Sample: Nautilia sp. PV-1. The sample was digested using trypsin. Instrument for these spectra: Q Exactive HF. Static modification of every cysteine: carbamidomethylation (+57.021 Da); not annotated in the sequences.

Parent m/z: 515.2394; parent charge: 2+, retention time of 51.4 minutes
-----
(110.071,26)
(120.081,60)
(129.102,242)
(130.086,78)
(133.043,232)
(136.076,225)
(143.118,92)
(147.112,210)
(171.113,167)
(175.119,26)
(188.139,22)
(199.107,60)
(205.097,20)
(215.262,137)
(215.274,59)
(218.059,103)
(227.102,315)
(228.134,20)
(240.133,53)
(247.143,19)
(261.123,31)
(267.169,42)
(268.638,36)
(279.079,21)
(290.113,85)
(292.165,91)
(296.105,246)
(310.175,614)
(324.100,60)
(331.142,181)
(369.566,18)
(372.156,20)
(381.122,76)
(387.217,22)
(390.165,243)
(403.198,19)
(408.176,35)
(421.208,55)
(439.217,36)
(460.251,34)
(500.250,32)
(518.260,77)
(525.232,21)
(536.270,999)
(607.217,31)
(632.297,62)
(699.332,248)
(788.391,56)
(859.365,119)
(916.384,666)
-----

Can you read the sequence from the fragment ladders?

The precursor has m/z 515.2394 and charge 2+, which gives a neutral mass of 1028.464 Da.

y fragments, read from the C-terminus, starting with one water and one proton (19.018):
y1 147.112: +128.094 = K
y2 310.175: +163.063 = Y
y3 439.217: +129.042 = E
y4 536.270: +97.053 = P
y5 699.332: +163.062 = Y
y6 859.365: +160.033 = C(+57.02)
y7 916.384: +57.019 = G
Gap from the last y ion to MH+: 113.09 = L/I

b series read N-terminus first; origin at a proton (1.007):
b2 171.113: +170.106 = a gap, perhaps A + V, or G + L/I
b3 331.142: +160.029 = C(+57.02)

The peptide IGCYPEYK is the match, with a theoretical mass of 1028.464 Da. These steps cannot tell L from I.

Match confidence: very high
Ion assignments: {"129.102": "y1-H2O", "130.086": "y1-NH3", "133.043": "C(cam) immonium", "136.076": "Y immonium", "143.118": "a2", "147.112": "y1", "171.113": "b2", "199.107": "internal PE-CO", "218.059": "internal GC", "227.102": "internal PE", "261.123": "internal YP", "268.638": "y4 2+", "292.165": "y2-H2O", "296.105": "internal CY-CO", "310.175": "y2", "324.100": "internal CY", "331.142": "b3", "372.156": "internal YPE-H2O", "381.122": "internal GCY", "390.165": "internal YPE", "421.208": "y3-H2O", "439.217": "y3", "518.260": "y4-H2O", "536.270": "y4", "699.332": "y5", "859.365": "y6", "916.384": "y7"}